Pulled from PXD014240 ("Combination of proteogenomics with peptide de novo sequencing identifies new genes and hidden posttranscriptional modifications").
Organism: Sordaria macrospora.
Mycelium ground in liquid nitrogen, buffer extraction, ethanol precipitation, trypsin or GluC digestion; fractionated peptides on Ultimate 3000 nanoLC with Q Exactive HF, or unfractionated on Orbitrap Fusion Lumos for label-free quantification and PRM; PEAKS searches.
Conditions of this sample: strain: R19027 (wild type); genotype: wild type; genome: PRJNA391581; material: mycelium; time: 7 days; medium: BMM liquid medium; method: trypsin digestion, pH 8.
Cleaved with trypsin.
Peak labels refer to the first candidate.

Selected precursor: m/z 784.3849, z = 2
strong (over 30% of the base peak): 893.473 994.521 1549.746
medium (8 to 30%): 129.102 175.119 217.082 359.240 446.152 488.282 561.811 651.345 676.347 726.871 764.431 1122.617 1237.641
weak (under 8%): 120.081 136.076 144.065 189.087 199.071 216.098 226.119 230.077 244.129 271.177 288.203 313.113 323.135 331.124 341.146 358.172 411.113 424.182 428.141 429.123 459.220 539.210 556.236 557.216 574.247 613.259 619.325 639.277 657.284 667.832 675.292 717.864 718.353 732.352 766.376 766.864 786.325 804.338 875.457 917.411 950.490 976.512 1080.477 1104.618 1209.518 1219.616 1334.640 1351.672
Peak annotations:
y1 +R: 175.119
y2 +L: 288.203
y3 +A: 359.240
y4 +E: 488.282
y5 +Y: 651.345
y6 +L: 764.431
y7 +E: 893.473
y8 +T: 994.521
y9 +K: 1122.617
y9++: 561.811
y10 +D: 1237.641
y10++: 619.325
y11++ +N: 676.347
y12++ +T: 726.871
b2 +DT: 217.082
b3 +N: 331.124
b4 +D: 446.152
b5 +K: 574.247
b6 +T: 675.292
b7 +E: 804.338
b9 +LY: 1080.477
b10 +E: 1209.518
y2-NH3: 271.177
y7-H2O: 875.457
y8-H2O: 976.512
y11-NH3++: 667.832
y12-H2O++: 717.864
y12-NH3++: 718.353
b2-H2O: 199.071
b3-H2O: 313.113
b4-H2O: 428.141
b4-NH3: 429.123
b5-H2O: 556.236
b5-NH3: 557.216
b6-H2O: 657.284
b7-H2O: 786.325
a2: 189.087
internal-TN: 216.098
internal-ND: 230.077
internal-DK: 244.129
internal-NDK: 358.172
internal-TNDK: 459.220
immonium Y: 136.076
Shortlist:
  DTNDKTELYEALR, probability 99%
Modified residues: none; Calculated mass: 1566.7526 Da; Precursor mass error: +1.7 ppm; Bond coverage: 12 of 12; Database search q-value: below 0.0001; Protein match: Uncharacterized protein (SMACR_02856, A0A8S8ZPR3); Location: 205-217; Order not shown by the fragments: none